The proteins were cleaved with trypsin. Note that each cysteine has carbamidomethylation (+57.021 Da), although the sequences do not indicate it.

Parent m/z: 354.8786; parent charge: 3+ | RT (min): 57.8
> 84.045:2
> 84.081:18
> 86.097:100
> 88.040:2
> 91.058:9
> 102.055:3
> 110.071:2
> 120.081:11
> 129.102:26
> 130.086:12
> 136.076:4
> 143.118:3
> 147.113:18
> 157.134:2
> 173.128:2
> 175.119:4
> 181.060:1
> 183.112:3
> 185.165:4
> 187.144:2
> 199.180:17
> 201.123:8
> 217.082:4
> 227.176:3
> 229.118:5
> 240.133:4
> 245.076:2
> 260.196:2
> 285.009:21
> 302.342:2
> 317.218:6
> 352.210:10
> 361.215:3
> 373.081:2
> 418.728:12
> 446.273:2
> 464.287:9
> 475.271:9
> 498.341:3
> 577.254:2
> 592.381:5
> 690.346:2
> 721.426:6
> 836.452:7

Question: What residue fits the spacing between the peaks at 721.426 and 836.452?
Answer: The gap equals 115.026 and corresponds to aspartate (D), which has a residue mass of 115.027.

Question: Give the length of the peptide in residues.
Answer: 9 residues.

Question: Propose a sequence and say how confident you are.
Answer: LLDEKFGIK - high

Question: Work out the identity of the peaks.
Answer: 147.113 -> y1, 260.196 -> y2, 317.218 -> y3, 464.287 -> y4, 592.381 -> y5, 721.426 -> y6, 361.215 -> y6 2+, 836.452 -> y7, 418.728 -> y7 2+, 475.271 -> y8 2+, 227.176 -> b2, 129.102 -> y1-H2O, 130.086 -> y1-NH3, 446.273 -> y4-H2O, 352.210 -> y6-H2O 2+, 199.180 -> a2, 201.123 -> internal LD-CO, 217.082 -> internal DE-CO, 229.118 -> internal LD, 245.076 -> internal DE, 84.045 -> imm E-H2O, 84.081 -> imm K-NH3, 86.097 -> imm L/I, 88.040 -> imm D, 102.055 -> imm E, 120.081 -> imm F

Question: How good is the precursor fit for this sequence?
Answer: Calc. m/z 354.8780, error +1.8 ppm.

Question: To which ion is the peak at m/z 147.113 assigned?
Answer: The ion y1 accounts for m/z 147.113: the last residue (K), charge 1+.